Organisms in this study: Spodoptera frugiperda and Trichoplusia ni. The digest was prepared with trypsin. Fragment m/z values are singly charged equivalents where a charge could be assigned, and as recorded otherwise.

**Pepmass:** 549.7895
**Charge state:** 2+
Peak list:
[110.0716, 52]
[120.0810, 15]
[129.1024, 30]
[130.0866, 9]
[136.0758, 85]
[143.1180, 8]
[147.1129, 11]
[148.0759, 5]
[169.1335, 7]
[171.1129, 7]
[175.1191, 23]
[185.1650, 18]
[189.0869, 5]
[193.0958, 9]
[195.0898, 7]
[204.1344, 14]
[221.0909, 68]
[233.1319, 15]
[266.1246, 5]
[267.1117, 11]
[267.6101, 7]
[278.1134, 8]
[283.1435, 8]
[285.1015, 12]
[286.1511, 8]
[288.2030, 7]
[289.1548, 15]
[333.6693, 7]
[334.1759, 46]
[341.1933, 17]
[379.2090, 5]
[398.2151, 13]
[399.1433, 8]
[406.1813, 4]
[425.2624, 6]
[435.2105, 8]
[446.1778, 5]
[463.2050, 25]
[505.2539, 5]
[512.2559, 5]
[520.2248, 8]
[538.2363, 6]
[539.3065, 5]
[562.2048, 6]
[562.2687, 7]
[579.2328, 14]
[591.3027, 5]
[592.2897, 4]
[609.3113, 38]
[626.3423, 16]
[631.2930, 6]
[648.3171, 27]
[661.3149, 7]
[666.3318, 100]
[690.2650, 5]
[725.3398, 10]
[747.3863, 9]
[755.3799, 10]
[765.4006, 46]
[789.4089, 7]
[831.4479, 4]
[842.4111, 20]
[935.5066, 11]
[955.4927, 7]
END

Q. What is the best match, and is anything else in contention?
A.
* YGLVGPNGHGK | 0.99

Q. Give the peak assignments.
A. 666.3318 -> y7; 136.0758 -> immonium Y; 221.0909 -> b2; 110.0716 -> immonium H; 334.1759 -> b3; 765.4006 -> y8; 609.3113 -> y6; 129.1024 -> y1-H2O; 463.2050 -> internal PNGHG; 341.1933 -> y3; 204.1344 -> y2; 398.2151 -> y4; 147.1129 -> y1; 935.5066 -> y10; 193.0958 -> a2; 130.0866 -> y1-NH3; 143.1180 -> internal GL-CO; 171.1129 -> internal GL; 333.6693 -> y7++; 195.0898 -> internal GH; 512.2559 -> y5; 406.1813 -> internal PNGH; 592.2897 -> y6-NH3

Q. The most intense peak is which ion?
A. The peak at m/z 666.3318 comes from y7, that is, the last 7 residues (GPNGHGK), charge 1+.

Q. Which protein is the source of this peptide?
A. ATP-binding cassette sub-family F member 1 (LOC118262348, A0A9R0DVW5, Spodoptera frugiperda), residues 399 to 409 (other genes whose proteins hold it: 2).

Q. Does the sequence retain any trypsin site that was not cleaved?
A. No missed sites.

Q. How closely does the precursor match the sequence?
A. With a calculated m/z of 549.7882, the error comes to +2.4 ppm.